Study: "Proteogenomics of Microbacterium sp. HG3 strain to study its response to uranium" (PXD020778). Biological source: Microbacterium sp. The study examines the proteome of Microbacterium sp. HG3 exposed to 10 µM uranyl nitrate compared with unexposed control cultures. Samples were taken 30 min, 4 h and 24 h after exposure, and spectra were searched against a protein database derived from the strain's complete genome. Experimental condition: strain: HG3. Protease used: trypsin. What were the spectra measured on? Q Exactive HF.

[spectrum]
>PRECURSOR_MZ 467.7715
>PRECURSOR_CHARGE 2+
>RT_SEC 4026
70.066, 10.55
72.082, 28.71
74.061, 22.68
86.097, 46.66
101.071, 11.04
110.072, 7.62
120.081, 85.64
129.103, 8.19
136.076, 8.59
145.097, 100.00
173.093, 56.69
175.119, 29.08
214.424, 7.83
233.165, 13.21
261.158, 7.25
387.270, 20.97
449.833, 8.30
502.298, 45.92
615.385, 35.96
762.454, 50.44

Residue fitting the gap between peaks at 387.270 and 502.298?
The two peaks differ by 115.028; this matches aspartate (D), residue mass 115.027.

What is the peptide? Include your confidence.
1. TAFLDVIR (confidence 99%)

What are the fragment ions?
175.119 = y(1); 387.270 = y(3); 502.298 = y(4); 615.385 = y(5); 762.454 = y(6); 173.093 = b(2); 74.061 = a(1); 145.097 = a(2); 233.165 = FL-CO internal; 261.158 = FL internal; 72.082 = V immonium; 86.097 = L/I immonium; 120.081 = F immonium

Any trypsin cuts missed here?
Missed cleavages: none.